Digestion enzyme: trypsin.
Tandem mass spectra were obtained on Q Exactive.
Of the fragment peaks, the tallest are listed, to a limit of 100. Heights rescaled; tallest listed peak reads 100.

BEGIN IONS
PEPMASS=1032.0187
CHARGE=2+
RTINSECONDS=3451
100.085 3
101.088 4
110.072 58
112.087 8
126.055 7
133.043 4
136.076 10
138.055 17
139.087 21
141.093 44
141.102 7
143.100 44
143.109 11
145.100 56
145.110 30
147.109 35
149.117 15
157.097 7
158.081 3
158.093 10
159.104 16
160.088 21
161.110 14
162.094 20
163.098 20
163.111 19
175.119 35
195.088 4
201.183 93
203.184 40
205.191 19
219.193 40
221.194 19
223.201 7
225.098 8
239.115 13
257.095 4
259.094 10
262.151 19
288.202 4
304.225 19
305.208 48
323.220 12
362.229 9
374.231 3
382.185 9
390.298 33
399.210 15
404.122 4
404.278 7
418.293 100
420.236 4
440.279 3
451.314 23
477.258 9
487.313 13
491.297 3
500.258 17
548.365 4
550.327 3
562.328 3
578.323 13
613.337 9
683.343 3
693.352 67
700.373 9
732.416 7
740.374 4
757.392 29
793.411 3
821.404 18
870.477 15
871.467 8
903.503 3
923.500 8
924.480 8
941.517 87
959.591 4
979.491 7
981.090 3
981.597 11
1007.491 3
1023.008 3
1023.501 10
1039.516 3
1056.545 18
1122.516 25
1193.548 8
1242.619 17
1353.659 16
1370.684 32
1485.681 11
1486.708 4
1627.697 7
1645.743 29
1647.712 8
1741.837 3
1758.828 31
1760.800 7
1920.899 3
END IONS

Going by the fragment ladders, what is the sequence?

Precursor at m/z 1032.0187 and 2+, hence neutral mass 2062.023 Da.

y series, reading in from the C-terminus, initial value water plus a proton (19.018):
y1 175.119: +156.101 = R
y2 262.151: +87.032 = S
y3 399.210: +137.059 = H
y4 500.258: +101.048 = T
y5 613.337: +113.079 = L/I
y6 700.373: +87.036 = S
y7 757.392: +57.019 = G
y8 870.477: +113.085 = L/I
y9 941.517: +71.040 = A
y10 1056.545: +115.028 = D
y11 1242.619: +186.074 = W
y12 1370.684: +128.065 = Q
y14 1645.743: +275.059 = perhaps C(+57.02) + D (order unknown)
Subtract the last y ion from the whole peptide (MH+): 417.29 = L/I with the terminal +304.21

The b ions, taken from the N-terminus, build up from a proton (1.007):
b1 418.293: +417.286 = L/I with the terminal +304.21
b2 578.323: +160.030 = C(+57.02)
b3 693.352: +115.029 = D
b4 821.404: +128.052 = Q
b5 1007.491: +186.087 = W
b6 1122.516: +115.025 = D
b7 1193.548: +71.032 = A

The matching peptide is (+304.21)-IC(+57.02)DQWDALGSLTHSR; 2062.021 Da is its calculated mass. Note that the steps do not separate L from I.

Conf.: 99%
Explained peaks: 418.293 is b1 | 941.517 is y9 | 693.352 is b3 | 110.072 is immonium H | 175.119 is y1 | 390.298 is a1 | 1370.684 is y12 | 757.392 is y7 | 1645.743 is y14 | 1122.516 is b6 | 262.151 is y2 | 821.404 is b4 | 1056.545 is y10 | 1242.619 is y11 | 500.258 is y4 | 1353.659 is y12-NH3 | 870.477 is y8 | 399.210 is y3 | 578.323 is b2 | 239.115 is TH internal | 1485.681 is y13 | 158.093 is y1-NH3 | 1023.501 is precursor-NH3^2 | 700.373 is y6 | 613.337 is y5 | 382.185 is y3-NH3 | 1193.548 is b7 | 225.098 is HS internal | 112.087 is immonium R-NH3 | 923.500 is y9-H2O | 924.480 is y9-NH3 | 1627.697 is y14-H2O | 979.491 is a5 | 740.374 is y7-NH3 | 404.122 is C(+57.02)DQ internal | 133.043 is immonium C(cam) | 1007.491 is b5 | 550.327 is a2 | 793.411 is a4 | 1023.008 is precursor-H2O^2 | 1039.516 is y10-NH3 | 683.343 is y6-NH3